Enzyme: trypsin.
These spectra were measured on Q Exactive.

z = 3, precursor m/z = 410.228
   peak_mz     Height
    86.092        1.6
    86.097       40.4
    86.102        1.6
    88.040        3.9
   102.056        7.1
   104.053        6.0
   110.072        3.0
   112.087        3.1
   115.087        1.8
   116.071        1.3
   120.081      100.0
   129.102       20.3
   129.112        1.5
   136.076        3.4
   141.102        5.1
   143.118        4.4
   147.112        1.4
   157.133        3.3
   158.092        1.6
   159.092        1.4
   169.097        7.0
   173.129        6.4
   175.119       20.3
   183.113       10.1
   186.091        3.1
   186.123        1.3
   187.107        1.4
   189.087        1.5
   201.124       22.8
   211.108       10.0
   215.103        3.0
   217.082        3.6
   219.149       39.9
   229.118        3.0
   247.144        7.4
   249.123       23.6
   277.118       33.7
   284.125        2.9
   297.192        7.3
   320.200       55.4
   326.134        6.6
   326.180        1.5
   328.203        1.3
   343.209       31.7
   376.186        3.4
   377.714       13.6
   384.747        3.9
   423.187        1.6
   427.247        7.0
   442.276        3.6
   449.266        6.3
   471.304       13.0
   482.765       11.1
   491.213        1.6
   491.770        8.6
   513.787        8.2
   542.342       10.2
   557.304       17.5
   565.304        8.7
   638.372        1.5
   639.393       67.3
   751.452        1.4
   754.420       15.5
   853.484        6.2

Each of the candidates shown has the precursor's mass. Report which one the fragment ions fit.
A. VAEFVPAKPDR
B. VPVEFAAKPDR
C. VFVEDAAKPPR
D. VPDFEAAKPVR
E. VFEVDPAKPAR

Pick E, VFEVDPAKPAR.

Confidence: very strong
Peak annotations: imm. D (88.040); imm. E (102.056); imm. R-NH3 (112.087); imm. F (120.081); PA-CO internal (141.102); y1-NH3 (158.092); PA internal (169.097); y1 (175.119); VD-CO internal (187.107); EV-CO internal (201.124); EV-H2O internal (211.108); VD internal (215.103); a2 (219.149); EV internal (229.118); b2 (247.144); FE-CO internal (249.123); FE internal (277.118); DPA internal (284.125); PAK internal (297.192); y6++ (320.200); y3-NH3 (326.180); y3 (343.209); b3 (376.186); y7++ (377.714); y8++ (427.247); y4 (471.304); y9-H2O++ (482.765); FEVD internal (491.213); y9++ (491.770); y5 (542.342); y10++ (565.304); y6 (639.393); y7 (754.420); y8 (853.484)